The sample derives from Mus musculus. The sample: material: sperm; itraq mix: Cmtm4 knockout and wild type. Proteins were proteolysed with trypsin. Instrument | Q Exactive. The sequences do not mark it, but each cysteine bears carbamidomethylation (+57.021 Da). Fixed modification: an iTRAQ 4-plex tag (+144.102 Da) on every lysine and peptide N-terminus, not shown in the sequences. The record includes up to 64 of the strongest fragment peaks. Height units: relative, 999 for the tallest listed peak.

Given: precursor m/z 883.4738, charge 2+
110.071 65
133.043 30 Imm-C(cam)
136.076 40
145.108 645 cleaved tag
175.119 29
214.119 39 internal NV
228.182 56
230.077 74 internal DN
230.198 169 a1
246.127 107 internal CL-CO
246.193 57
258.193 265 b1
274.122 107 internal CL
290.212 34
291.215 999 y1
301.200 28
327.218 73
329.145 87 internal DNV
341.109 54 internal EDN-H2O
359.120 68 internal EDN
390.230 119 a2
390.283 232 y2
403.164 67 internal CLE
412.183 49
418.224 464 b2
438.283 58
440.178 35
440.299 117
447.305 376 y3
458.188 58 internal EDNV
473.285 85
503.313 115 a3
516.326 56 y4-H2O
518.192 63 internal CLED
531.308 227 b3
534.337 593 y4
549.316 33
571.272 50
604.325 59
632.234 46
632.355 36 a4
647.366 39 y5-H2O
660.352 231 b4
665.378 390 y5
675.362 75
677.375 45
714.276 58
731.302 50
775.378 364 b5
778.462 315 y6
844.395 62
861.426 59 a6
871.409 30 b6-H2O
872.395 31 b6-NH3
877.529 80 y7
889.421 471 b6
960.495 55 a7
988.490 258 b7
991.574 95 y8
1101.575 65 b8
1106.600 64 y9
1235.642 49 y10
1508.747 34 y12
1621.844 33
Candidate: ICLEDNVLMSGVK
Est. probability: 99%
Runners-up: -
Mods: only the fixed ones; Molecular formula: C70[13C]6H132N18[15N]2O23S2; Error: -1.5 ppm; Backbone bonds with an ion: 12 of 12; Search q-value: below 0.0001; Taxon: Mus musculus; Neutral mass: 1764.933 Da; Order not fixed by the main ion series: none